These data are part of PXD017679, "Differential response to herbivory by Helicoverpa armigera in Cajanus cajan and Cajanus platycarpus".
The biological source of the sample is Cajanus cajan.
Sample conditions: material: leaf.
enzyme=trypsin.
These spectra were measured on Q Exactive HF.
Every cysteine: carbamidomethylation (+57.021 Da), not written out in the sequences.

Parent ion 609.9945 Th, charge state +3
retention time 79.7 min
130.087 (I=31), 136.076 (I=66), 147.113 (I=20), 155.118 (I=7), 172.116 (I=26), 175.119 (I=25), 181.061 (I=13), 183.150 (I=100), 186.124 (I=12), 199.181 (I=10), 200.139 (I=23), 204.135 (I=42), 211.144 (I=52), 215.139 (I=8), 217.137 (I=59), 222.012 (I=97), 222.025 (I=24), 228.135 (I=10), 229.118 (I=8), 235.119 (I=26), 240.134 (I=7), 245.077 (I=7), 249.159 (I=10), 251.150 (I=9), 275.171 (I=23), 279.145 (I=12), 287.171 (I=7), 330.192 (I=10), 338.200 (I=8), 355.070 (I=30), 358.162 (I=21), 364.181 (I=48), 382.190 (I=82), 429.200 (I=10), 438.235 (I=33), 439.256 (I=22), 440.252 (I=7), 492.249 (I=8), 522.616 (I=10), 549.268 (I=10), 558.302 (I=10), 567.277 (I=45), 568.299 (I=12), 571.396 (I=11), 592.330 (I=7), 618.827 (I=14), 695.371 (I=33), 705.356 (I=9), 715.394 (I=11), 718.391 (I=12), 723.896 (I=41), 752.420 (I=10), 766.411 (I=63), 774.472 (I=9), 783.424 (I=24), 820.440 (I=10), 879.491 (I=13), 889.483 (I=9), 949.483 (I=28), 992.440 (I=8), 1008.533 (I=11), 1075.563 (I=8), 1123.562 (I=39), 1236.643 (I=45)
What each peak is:
147.113 → y1
204.135 → y2
275.171 → y3
438.235 → y4
567.277 → y5
695.371 → y6
766.411 → y7
879.491 → y8
440.252 → y8 2+
1008.533 → y9
1123.562 → y10
1236.643 → y11
618.827 → y11 2+
723.896 → y13 2+
382.190 → b3
592.330 → b5
820.440 → b7
949.483 → b8
130.087 → y1-NH3
186.124 → y2-H2O
549.268 → y5-H2O
783.424 → y14-H2O 2+
364.181 → b3-H2O
558.302 → b10-H2O 2+
217.137 → a2
183.150 → internal PI-CO
200.139 → internal AK
211.144 → internal PI
229.118 → internal ID
235.119 → internal HP
245.077 → internal DE
251.150 → internal IH
358.162 → internal IDE
429.200 → internal DELA
439.256 → internal PIID
568.299 → internal PIIDE
136.076 → imm Y
ID: MIHPIIDELAKEYAGK
Certainty: confident, 99%
Modified residues: none | Molecular formula: C83H134N20O24S | Calculated monoisotopic mass: 1826.9601 Da | Precursor mass error: +0.9 ppm | Matched intensity: 73% | Bond coverage: 12 of 15 | Protein match: Thioredoxin domain-containing protein (KK1_014298, A0A151SVR2) | Position in protein: 112-127 | Organism: Cajanus cajan | Residues the ladder does not order: M1-H3, P4-I5